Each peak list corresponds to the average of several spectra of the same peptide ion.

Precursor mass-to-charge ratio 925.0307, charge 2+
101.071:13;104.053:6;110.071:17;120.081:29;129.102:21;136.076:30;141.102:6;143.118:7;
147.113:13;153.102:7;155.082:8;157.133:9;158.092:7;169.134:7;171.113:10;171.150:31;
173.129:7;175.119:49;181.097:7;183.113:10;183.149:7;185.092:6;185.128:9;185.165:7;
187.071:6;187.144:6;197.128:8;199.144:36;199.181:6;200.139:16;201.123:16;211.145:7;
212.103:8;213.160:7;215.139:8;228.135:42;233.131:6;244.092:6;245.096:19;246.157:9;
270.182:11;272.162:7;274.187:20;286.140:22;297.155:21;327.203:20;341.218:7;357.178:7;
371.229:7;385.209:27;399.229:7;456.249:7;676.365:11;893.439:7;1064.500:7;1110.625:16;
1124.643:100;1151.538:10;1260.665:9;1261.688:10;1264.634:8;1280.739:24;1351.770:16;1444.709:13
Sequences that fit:
#1 VVADIAGVPAQIN[Methyl]IAEVR 90%
Formula: C82H141N23O25
Calculated mass: 1848.0469 Da
Intensity explained: 48%
Cleavages seen: 8 of 17
Taxon: Escherichia coli
Peak assignments:
ion	m/z
Q immonium	101.071
y1-NH3	158.092
a2	171.150
y1	175.119
b2	199.144
internal AGV	228.135
b3	270.182
y2	274.187
internal VAD	286.140
internal PAQ	297.155
internal IAGV	341.218
internal DIAG	357.178
b4	385.209
internal VADI	399.229
y10	1124.643
y12	1280.739
y13	1351.770

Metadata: Source organism: Escherichia coli. MS/MS fragmentation: HCD.